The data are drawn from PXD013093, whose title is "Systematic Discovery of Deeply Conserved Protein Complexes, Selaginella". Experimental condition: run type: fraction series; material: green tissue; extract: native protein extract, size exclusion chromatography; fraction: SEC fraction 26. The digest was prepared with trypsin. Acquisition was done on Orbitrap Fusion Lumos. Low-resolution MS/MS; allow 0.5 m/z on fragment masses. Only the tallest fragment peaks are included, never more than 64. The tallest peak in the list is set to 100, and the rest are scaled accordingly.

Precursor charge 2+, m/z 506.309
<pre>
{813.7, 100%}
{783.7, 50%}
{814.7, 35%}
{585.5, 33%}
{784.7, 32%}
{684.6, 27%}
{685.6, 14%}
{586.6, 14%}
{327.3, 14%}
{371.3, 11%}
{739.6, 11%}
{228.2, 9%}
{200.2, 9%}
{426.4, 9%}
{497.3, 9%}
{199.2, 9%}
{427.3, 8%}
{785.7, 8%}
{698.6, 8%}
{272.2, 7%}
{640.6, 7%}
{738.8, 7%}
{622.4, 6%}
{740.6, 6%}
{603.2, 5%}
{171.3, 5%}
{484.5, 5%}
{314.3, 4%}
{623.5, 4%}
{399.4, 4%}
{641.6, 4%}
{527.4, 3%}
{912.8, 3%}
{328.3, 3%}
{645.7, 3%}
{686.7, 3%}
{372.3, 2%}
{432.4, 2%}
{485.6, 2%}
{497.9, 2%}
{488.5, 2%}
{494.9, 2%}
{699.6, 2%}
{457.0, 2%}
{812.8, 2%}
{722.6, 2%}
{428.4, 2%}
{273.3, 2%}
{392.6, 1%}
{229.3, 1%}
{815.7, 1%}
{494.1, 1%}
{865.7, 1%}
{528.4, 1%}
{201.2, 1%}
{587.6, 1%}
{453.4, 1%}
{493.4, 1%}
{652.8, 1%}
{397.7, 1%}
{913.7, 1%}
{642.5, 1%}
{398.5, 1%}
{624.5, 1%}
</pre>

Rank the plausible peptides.
1. VVDLPVLEK (confidence 99%)

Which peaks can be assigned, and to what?
a2	171.3
b2	199.2
b3	314.3
y3-H2O	371.3
a4	399.4
precursor-H2O++	497.3
y5	585.5
y5 isotope	586.6
b6	623.5
b6 isotope	624.5
y6	698.6
y6 isotope	699.6
y7	813.7
y7 isotope	814.7
y8	912.8
y8 isotope	913.7

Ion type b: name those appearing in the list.
b2, b3 and b6.

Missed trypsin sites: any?
No site was missed.